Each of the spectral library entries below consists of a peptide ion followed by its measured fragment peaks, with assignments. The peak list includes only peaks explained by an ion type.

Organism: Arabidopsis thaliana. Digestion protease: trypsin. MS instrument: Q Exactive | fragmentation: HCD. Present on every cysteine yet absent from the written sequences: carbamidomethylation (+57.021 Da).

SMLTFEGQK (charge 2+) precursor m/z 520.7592
101.071	14	immonium Q
120.081	61	immonium F
129.103	19	y1-H2O
147.113	17	y1
191.085	100	a2
219.080	47	b2
332.195	28	y3
461.236	16	y4
608.307	38	y5
709.352	59	y6
822.436	63	y7
Posterior probability: 99%

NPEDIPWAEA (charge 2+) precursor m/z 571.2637
102.055	20	immonium E
159.092	21	immonium W
201.087	100	y2-H2O
212.105	8	b2
219.098	6	y2
256.145	10	internal PW-CO
284.139	29	internal PW
341.145	5	b3
342.130	17	internal PED
355.177	13	internal PWA
438.162	5	b4-H2O
439.144	9	b4-NH3
456.172	56	b4
541.264	13	a5
551.247	4	b5-H2O
552.228	13	b5-NH3
569.255	35	b5
666.311	12	b6
852.383	5	b7
Posterior probability: 99%